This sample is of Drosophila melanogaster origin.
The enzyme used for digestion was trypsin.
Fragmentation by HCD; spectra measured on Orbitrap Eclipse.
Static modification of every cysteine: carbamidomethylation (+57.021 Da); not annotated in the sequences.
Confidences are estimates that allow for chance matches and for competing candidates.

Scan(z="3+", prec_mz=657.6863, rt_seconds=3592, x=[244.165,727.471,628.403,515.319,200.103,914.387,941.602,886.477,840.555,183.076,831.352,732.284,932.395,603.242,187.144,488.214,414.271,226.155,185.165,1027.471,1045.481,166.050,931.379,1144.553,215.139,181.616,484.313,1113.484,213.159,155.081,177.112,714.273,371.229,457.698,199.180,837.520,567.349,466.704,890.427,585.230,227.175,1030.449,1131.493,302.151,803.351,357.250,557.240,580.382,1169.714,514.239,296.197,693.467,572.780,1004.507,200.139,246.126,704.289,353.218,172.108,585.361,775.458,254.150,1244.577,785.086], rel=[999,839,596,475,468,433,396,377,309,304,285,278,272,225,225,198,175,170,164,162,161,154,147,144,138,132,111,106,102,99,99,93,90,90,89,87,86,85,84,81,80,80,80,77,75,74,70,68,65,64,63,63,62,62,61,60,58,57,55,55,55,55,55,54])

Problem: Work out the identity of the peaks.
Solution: 244.17 y2 +PK; 357.25 y3 +L; 414.27 y4 +G; 515.32 y5 +T; 628.40 y6 +L; 727.47 y7 +V; 840.56 y8 +I; 941.60 y9 +T; 1169.71 y11 +EV; 585.36 y11^2; 886.48 y17^2; 200.10 b2 +AQ; 931.38 b9; 1030.45 b10 +V; 1131.49 b11 +T; 1244.58 b12 +I; 226.16 y2-H2O; 183.08 b2-NH3; 1113.48 b11-H2O; 172.11 a2; 155.08 PG internal; 185.17 IV-CO internal; 187.14 TI-CO internal; 213.16 IV internal; 215.14 TI internal; 302.15 PGF internal; 371.23 VLTG internal; 488.21 PGFGE internal; 603.24 PGFGED internal

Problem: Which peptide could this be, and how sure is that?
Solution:
#1 AQPGFGEDEVTIVLTGLPK [very strong, 99%]

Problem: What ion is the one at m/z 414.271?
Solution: m/z 414.271, ion y4, the last 4 residues (GLPK), charge 1+.